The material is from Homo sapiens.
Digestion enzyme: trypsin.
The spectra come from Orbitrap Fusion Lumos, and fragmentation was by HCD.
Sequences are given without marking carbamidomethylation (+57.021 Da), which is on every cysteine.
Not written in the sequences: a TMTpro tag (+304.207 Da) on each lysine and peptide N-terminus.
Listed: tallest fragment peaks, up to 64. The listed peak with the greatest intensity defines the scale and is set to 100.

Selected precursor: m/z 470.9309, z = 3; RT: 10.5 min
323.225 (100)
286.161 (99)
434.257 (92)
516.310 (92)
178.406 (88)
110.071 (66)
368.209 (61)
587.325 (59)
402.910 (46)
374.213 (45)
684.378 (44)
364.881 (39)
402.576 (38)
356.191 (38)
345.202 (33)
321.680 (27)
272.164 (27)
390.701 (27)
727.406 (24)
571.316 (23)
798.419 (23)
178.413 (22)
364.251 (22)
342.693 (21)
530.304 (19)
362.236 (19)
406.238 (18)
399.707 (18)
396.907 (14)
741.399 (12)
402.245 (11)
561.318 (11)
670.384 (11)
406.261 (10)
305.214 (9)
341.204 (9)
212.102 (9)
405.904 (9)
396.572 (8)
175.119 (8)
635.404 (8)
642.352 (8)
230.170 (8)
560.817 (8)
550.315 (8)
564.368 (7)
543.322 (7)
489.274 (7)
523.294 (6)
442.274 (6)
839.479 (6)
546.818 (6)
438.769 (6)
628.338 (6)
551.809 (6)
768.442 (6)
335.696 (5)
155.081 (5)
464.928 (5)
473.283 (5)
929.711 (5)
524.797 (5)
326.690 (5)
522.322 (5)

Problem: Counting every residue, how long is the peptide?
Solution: It has 14 residues.

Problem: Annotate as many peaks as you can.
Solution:
* 175.119 = y1
* 212.102 = GPG internal
* 305.214 = tag ion
* 342.693 = y8 2+
* 362.236 = b1
* 402.245 = y4
* 464.928 = prec-H2O 3+
* 473.283 = y5
* 516.310 = b3
* 530.304 = y6
* 587.325 = y7
* 670.384 = b5
* 684.378 = y8
* 727.406 = b6
* 741.399 = y9
* 798.419 = y10

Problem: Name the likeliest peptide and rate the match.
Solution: GPGPGGPGGAGVAR, probability 99%

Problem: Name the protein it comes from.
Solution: Neurogranin (NRGN, Q92686), residues 55 to 68.

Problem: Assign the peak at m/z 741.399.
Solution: The ion y9 accounts for m/z 741.399: the last 9 residues (GPGGAGVAR), charge 1+.